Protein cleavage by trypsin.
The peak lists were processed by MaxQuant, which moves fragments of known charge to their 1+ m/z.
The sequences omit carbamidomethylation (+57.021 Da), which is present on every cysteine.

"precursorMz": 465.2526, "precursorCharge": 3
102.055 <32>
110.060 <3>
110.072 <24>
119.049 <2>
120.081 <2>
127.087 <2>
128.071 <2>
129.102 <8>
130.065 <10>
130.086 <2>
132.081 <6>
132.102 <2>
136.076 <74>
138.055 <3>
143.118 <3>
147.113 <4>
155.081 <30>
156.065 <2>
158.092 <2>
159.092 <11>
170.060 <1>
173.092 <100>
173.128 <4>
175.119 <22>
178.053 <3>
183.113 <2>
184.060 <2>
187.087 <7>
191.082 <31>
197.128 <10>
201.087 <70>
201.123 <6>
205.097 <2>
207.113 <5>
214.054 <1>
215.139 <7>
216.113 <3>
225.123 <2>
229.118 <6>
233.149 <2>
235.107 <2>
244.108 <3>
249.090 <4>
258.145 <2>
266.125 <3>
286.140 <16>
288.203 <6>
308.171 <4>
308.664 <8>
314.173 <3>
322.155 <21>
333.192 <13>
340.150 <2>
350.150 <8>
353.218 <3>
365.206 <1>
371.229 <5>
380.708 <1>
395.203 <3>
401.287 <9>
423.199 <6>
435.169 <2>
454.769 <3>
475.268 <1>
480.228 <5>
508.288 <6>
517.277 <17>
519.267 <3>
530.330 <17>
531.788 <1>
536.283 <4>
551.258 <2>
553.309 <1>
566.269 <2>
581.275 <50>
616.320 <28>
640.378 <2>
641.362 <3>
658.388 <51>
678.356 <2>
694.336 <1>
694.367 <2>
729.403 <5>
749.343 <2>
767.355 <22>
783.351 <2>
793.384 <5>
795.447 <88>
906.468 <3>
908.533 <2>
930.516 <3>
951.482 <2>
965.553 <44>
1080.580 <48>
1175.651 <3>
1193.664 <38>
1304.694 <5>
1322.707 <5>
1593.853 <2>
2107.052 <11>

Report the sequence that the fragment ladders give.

The precursor, m/z 465.2526 with charge state 3+, has neutral mass 1392.736 Da.

y series (read from the C-terminus; start 19.018, water plus a proton):
y1 175.119: +156.101 = R
y2 288.203: +113.084 = L/I
y3 401.287: +113.084 = L/I
y4 530.330: +129.043 = E
y5 658.388: +128.058 = Q
y6 795.447: +137.059 = H
y7 908.533: +113.086 = L/I
y8 965.553: +57.020 = G
y9 1080.580: +115.027 = D
y10 1193.664: +113.084 = L/I
y11 1322.707: +129.043 = E
The whole peptide (MH+) lies 71.04 above the last y ion, matching A

b series (read from the N-terminus; start 1.007, a proton):
b2 201.087: +200.080 = a gap, perhaps A + E
b3 314.173: +113.086 = L/I

The matched peptide reads AEIDGLHQELLR and has a calculated mass of 1392.736 Da. The mass differences alone cannot distinguish L from I.

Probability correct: 99%
Fragment annotation: a(2) (173.092), y(6) (795.447), b(2) (201.087), y(5) (658.388), y(9) (1080.580), y(8) (965.553), y(10) (1193.664), imm. E (102.055), imm. H (110.072), y(1) (175.119), y(4) (530.330), int. IDG (286.140), y(3) (401.287), y(2) (288.203), int. ID (229.118), int. DGLH (423.199), int. ID-CO (201.123), y(11) (1322.707), y(11)-H2O (1304.694), int. GLH (308.171), y(10)-H2O (1175.651), int. HQ (266.125), b(3) (314.173), y(5)-NH3 (641.362), y(7) 2+ (454.769), y(5)-H2O (640.378), y(7) (908.533), y(1)-NH3 (158.092), y(9)-H2O 2+ (531.788)